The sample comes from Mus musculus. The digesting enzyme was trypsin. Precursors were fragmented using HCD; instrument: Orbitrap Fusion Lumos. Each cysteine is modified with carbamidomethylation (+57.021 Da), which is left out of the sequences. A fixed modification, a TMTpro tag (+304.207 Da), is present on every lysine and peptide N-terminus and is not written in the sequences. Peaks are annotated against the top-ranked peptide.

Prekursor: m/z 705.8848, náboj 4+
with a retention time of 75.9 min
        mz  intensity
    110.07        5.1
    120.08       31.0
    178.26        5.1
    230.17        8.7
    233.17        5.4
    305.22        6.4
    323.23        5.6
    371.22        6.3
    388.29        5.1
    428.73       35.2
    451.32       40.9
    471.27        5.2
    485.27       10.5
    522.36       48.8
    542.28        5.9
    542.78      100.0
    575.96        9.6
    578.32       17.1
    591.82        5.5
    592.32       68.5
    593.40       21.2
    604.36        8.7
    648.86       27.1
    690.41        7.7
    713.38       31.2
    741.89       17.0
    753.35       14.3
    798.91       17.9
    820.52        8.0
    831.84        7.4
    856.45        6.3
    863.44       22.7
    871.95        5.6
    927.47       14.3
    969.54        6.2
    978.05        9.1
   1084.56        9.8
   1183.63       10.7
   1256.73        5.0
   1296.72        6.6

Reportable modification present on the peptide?
Yes. Modification(s): deamidation on N5.

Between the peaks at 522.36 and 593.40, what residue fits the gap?
The observed gap, 71.04, agrees with the residue mass of alanine (A), 71.04.

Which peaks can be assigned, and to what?
b7++: 542.78
b8++: 592.32
y2+: 522.36
y1+: 451.32
b5++: 428.73
b10++: 713.38
imm. F: 120.08
b9++: 648.86
b13++: 863.44
y3+: 593.40
b12++: 798.91
b11++: 741.89
b14++: 927.47
b8+: 1183.63
b6++: 485.27
b7+: 1084.56
b3+: 604.36
y5+: 820.52
y4-NH3+: 690.41
b9+: 1296.72
whole tag: 305.22
b4++: 371.22
b5+: 856.45
b6+: 969.54
imm. H: 110.07

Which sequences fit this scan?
{"LGEHN[Deamidated]IDVLEGNEQFINAAK": "almost certain, 99%"}

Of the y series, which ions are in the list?
y1, y2, y3 and y5.

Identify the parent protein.
Trypsin (P00761, Sus scrofa), residues 58 to 77.